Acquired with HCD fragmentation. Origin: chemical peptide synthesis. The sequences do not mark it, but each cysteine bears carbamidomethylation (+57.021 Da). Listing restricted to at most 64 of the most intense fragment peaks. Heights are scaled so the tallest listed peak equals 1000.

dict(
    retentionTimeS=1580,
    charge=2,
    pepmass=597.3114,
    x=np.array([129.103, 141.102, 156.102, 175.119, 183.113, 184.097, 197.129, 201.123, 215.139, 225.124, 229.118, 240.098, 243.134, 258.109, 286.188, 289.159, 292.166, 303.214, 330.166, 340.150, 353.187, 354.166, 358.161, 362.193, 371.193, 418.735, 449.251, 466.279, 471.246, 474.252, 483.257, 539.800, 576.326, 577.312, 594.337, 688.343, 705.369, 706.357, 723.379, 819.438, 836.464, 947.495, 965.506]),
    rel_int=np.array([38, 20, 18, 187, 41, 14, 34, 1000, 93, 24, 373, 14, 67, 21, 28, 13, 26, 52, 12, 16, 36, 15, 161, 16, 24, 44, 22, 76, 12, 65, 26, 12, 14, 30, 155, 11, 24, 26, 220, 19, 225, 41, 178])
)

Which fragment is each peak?
175.119 -> y1 +R; 303.214 -> y2 +K; 466.279 -> y3 +Y; 594.337 -> y4 +Q; 723.379 -> y5 +E; 362.193 -> y5^2; 836.464 -> y6 +L; 418.735 -> y6^2; 965.506 -> y7 +E; 483.257 -> y7^2; 539.800 -> y8^2 +L; 229.118 -> b2 +DL; 358.161 -> b3 +E; 471.246 -> b4 +L; 286.188 -> y2-NH3; 449.251 -> y3-NH3; 576.326 -> y4-H2O; 577.312 -> y4-NH3; 289.159 -> y4-NH3^2; 705.369 -> y5-H2O; 706.357 -> y5-NH3; 353.187 -> y5-H2O^2; 819.438 -> y6-NH3; 947.495 -> y7-H2O; 474.252 -> y7-H2O^2; 340.150 -> b3-H2O; 201.123 -> a2; 330.166 -> a3; 215.139 -> LE-CO internal; 225.124 -> LE-H2O internal; 240.098 -> EQ-H2O internal; 243.134 -> LE internal; 258.109 -> EQ internal; 292.166 -> YK internal; 371.193 -> LEQ internal

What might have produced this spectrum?
1. DLELEQYKR - confident

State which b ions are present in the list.
b2, b3 and b4.

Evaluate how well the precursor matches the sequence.
Error -0.5 ppm vs. calculated m/z 597.3117.